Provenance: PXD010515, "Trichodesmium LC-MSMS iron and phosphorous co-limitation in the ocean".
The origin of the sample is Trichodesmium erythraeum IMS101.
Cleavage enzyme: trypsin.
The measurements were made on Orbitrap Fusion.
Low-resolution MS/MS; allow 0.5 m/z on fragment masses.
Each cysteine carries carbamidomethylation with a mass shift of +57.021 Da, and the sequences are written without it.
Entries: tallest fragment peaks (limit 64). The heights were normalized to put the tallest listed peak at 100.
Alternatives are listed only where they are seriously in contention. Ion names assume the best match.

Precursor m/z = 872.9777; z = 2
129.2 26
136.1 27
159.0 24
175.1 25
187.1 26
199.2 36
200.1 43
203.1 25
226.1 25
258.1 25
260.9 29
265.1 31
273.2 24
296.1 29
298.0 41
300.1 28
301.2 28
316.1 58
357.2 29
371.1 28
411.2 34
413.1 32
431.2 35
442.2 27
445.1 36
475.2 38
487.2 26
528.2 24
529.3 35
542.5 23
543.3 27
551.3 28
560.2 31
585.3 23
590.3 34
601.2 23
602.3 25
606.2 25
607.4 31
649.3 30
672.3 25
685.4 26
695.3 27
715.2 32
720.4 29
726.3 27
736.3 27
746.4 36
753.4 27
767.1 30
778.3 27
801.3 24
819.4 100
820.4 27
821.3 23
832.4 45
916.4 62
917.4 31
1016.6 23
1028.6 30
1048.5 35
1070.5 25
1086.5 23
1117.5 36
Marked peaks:
mz,ion
431.2,y4
560.2,y5
746.4,y7
916.4,y9
602.3,y12++
715.2,y14++
316.1,b2
357.2,y3-NH3
543.3,y5-NH3
298.0,b2-H2O
411.2,b3-H2O
801.3,a7
159.0,Imm-W
917.4,y9 isotope
Interpretation: EWILSTVGLVSEGNLK, good
Modified residues: none
Formula: C79H129N19O25
Calculated mass: 1743.9407 Da
Precursor error: +0.1 ppm
Intensity explained: 25%
Cleavages seen: 6 of 15
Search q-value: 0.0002
Protein: PEP-utilising enzyme, mobile region (Tery_3593, Q10YK3)
Position in protein: 875-890
Neutral mass: 1743.941 Da
Order not shown by the fragments: E1-W2, S5-V7, G8-L9, V10-S11, G13-K16